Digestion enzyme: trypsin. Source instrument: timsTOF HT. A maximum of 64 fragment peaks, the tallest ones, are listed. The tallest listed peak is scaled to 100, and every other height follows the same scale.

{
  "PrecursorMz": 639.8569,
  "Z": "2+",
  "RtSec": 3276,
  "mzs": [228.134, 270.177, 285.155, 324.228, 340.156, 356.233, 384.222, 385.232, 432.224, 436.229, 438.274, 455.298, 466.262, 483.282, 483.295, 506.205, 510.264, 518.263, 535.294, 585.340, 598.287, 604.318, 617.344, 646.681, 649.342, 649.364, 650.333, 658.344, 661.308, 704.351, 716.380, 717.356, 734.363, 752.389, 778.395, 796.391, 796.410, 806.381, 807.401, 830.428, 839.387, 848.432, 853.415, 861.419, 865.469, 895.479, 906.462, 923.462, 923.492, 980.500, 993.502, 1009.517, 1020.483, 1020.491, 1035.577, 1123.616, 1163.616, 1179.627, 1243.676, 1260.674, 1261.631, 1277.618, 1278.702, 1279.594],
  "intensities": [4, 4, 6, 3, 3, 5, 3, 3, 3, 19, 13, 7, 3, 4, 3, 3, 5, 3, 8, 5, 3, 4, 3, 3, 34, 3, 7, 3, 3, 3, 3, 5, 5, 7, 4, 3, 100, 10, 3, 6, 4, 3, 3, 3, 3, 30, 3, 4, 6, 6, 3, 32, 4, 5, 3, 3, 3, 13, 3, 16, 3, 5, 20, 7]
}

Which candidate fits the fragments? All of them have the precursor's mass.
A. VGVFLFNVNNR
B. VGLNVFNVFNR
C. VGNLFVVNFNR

It's B: VGLNVFNVFNR.

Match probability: 99%
Fragment matches:
228.134	internal LN
270.177	b3
285.155	internal GLN
384.222	b4
436.229	y3
455.298	a5
466.262	b5-NH3
483.295	b5
518.263	y4-NH3
535.294	y4
649.342	y5
796.410	y6
895.479	y7
1009.517	y8
1179.627	y10